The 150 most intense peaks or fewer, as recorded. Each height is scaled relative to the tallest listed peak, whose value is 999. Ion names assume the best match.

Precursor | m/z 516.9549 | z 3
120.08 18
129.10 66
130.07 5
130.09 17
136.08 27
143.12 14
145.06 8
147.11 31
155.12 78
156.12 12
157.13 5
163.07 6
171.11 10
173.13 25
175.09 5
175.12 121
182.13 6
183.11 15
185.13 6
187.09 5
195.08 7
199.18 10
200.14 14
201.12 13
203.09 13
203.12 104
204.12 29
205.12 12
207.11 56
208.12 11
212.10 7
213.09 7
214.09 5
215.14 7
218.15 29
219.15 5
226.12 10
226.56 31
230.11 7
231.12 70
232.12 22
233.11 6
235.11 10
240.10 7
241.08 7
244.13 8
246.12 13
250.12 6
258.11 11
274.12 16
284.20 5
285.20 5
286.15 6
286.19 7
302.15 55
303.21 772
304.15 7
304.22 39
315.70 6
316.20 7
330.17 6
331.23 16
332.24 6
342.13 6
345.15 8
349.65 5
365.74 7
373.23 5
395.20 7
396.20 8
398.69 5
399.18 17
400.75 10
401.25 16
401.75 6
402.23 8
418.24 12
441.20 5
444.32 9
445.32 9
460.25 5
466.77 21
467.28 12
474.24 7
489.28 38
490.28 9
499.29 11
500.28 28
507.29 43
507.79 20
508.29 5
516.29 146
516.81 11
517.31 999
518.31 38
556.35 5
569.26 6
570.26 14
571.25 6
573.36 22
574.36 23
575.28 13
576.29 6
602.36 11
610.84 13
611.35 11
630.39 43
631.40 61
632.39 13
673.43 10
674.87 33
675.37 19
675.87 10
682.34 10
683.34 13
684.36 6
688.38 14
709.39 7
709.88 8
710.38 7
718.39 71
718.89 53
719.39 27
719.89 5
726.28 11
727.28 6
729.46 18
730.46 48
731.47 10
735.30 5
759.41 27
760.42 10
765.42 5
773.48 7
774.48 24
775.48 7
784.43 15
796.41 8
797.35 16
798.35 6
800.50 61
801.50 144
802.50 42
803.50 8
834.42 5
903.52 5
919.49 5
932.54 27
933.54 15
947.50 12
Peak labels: 136.08 [immonium Y], 173.13 [a2], 175.12 [y1], 183.11 [b2-H2O], 201.12 [b2], 286.15 [y2-NH3], 489.28 [y4], 490.28 [y4 isotope], 602.36 [y5], 610.84 [y10 2+], 611.35 [y10 2+ isotope], 674.87 [y11 2+], 675.37 [y11 2+ isotope], 675.87 [y11 2+ 2nd isotope], 709.39 [y12-H2O 2+], 709.88 [y12-H2O 2+ isotope], 710.38 [y12-H2O 2+ 2nd isotope], 718.39 [y12 2+], 718.89 [y12 2+ isotope], 719.39 [y12 2+ 2nd isotope], 719.89 [y12 2+ 3rd isotope], 784.43 [b7], 919.49 [a8], 947.50 [b8]
Rank 1: LSQLRGEYLSVQR (prob. 0.90)
Modifications: none
Theoretical neutral mass: 1547.8420 Da
Intensity explained: 12%
Protein match: Rad50/SbcC-type AAA domain-containing protein (Ferpe_1043, H9UCA7)
Measured neutral mass: 1547.843 Da
Residues whose order the peaks leave open: L4-E7, S10-Q12
Probable co-eluting peptide: QETVEILAK, 2+, precursor 515.79. Ions: 147.11 [y1], 218.15 [y2], 258.11 [b2], 331.23 [y3], 444.32 [y4], 573.36 [y5], 773.48 [y7]

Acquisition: The origin of the sample is Fervidobacterium pennivorans DSM 9078. The peptides come from proteins digested with trypsin. The instrument used was Orbitrap Exploris 480.